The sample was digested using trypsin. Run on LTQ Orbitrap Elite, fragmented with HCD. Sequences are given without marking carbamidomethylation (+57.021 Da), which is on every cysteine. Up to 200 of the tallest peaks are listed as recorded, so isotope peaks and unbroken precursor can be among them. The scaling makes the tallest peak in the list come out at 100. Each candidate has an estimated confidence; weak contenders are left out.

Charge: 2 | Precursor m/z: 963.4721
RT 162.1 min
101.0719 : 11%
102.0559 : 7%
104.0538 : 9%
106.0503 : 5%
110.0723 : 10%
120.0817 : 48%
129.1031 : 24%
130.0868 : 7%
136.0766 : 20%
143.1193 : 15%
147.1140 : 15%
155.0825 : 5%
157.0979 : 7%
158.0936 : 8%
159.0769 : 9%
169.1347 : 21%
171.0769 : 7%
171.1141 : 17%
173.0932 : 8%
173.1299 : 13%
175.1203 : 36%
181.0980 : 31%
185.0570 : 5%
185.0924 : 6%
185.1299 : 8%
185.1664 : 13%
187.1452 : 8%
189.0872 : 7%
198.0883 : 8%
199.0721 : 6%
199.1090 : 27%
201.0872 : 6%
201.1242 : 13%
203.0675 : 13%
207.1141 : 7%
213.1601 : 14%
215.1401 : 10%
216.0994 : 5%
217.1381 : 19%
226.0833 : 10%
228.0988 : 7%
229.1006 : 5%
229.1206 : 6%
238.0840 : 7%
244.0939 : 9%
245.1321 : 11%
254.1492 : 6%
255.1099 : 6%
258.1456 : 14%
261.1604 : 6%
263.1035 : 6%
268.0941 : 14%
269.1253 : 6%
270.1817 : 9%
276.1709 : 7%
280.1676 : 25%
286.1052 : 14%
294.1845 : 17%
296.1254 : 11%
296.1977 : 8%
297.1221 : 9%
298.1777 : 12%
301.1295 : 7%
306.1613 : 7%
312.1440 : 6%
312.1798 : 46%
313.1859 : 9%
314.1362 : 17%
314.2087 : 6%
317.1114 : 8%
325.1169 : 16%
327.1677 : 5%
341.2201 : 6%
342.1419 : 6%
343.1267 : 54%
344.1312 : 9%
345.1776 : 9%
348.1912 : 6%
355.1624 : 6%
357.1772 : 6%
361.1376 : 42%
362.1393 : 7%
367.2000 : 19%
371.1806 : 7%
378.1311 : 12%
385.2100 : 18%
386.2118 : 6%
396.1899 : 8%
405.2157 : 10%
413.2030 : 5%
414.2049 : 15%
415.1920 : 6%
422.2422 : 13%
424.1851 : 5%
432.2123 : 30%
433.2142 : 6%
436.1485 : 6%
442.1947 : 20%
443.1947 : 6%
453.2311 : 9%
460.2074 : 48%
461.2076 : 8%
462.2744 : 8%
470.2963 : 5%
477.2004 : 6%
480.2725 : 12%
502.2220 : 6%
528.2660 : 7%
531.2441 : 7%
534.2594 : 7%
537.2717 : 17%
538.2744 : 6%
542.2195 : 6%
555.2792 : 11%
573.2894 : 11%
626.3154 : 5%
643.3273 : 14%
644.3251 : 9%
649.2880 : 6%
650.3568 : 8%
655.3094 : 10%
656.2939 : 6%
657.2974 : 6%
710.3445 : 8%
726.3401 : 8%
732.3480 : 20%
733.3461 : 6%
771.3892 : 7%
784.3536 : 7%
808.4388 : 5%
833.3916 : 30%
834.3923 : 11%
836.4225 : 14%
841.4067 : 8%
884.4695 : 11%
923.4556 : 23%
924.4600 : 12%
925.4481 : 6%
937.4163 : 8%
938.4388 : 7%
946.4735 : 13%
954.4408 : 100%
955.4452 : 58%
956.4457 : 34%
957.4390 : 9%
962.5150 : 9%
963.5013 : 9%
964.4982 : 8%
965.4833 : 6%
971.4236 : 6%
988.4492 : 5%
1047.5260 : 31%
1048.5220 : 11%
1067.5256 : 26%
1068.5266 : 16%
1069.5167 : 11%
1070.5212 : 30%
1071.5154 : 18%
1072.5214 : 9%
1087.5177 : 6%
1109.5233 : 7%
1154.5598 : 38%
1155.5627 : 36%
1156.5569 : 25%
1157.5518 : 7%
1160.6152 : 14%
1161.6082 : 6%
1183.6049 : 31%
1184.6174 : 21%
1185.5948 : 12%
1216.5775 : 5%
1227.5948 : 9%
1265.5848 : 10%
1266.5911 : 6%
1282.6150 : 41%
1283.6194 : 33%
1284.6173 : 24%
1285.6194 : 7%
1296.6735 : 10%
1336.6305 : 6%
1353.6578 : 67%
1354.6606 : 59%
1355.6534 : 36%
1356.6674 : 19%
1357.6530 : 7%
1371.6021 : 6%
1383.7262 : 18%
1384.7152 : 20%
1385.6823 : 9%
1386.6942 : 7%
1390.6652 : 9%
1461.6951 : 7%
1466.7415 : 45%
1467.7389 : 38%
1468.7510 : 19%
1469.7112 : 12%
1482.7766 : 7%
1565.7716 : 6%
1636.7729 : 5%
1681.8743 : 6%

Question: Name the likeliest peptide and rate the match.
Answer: DSTGVIAQSLPMAAMFMR [secure, 99%]

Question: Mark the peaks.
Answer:
954.4408,y8
1353.6578,y12
1354.6606,y12 isotope
955.4452,y8 isotope
343.1267,b4-H2O
460.2074,b5
120.0817,imm F
1466.7415,y13
361.1376,b4
1282.6150,y11
1154.5598,y10
1467.7389,y13 isotope
1355.6534,y12 2nd isotope
1155.5627,y10 isotope
175.1203,y1
956.4457,y8 2nd isotope
1283.6194,y11 isotope
432.2123,a5
1067.5256,y9
280.1676,int(SLP-H2O)
1156.5569,y10 2nd isotope
1284.6173,y11 2nd isotope
442.1947,b5-H2O
1468.7510,y13 2nd isotope
1356.6674,y12 3rd isotope
1068.5266,y9 isotope
258.1456,int(TGV)
286.1052,b3-H2O
203.0675,b2
298.1777,int(SLP)
101.0719,imm Q
573.2894,b6
555.2792,b6-H2O
655.3094,y5
1265.5848,y11-NH3
270.1817,int(GVI)
104.0538,imm M
345.1776,int(STGV)
344.1312,b4-H2O isotope
453.2311,y3
841.4067,b9-H2O
158.0936,y1-NH3
726.3401,y6
461.2076,b5 isotope
937.4163,y8-NH3
306.1613,y2
1157.5518,y10 3rd isotope
362.1393,b4 isotope
1285.6194,y11 3rd isotope
443.1947,b5-H2O isotope
1336.6305,y12-NH3
502.2220,int(PMAAM)
341.2201,int(GVIA)
433.2142,a5 isotope
649.2880,int(PMAAMF)
1266.5911,y11-NH3 isotope
185.0570,b2-H2O
626.3154,b7-H2O
Likely co-fragmented peptide: IMPTVSILFSGEIDQFK [z=2] - y1 147.1140, b2 245.1321, y2 294.1845, y3 422.2422, y4 537.2717, y5 650.3568, y7 836.4225, y8 923.4556, y9 1070.5212, y10 1183.6049, y12 1383.7262